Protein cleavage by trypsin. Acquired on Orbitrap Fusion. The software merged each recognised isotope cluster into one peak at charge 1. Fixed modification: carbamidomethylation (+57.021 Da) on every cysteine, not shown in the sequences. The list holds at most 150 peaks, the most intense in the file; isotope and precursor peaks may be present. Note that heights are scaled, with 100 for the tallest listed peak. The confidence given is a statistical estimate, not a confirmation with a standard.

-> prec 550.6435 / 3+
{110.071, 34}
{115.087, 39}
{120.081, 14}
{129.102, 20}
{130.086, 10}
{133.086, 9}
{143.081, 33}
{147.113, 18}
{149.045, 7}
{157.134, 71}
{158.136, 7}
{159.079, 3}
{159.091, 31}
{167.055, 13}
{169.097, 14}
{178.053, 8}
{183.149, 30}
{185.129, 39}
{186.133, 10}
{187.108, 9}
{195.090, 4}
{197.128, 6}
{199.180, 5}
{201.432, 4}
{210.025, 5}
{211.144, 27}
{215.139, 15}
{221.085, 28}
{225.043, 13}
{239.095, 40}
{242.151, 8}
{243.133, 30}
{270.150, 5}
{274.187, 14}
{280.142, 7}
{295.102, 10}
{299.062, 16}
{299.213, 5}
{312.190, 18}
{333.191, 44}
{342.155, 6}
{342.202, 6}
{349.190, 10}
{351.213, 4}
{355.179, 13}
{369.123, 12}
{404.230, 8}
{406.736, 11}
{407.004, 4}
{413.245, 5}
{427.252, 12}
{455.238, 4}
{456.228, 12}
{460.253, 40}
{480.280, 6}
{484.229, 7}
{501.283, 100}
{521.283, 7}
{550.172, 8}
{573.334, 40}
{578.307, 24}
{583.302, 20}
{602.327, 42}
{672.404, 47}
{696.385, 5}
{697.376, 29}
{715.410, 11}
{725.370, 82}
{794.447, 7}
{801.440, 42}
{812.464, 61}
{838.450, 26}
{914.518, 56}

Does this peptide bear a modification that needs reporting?
Negative.

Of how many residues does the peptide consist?
It has 16 residues.

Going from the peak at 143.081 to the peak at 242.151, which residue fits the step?
Delta = 99.070; match: valine (V) (residue mass 99.068).

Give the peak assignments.
110.071: immonium H
115.087: a2
120.081: immonium F
129.102: y1-H2O
130.086: y1-NH3
143.081: b2
147.113: y1
159.091: immonium W
169.097: PA internal
183.149: IP-CO internal
197.128: LT-H2O internal
211.144: IP internal
215.139: LT internal
242.151: b3
280.142: AAH internal
312.190: PLT internal
333.191: y2
342.155: HGF internal
355.179: PAW internal
404.230: y3
406.736: y7²⁺
455.238: HGFI internal
480.280: PLTPA internal
501.283: y4
521.283: b6
578.307: b7
602.327: y5
696.385: y13-NH3²⁺
697.376: a8
715.410: y6
725.370: b8
794.447: y7-H2O
812.464: y7
838.450: b9

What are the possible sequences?
AAVAAHGFIPLTPAWK, 99%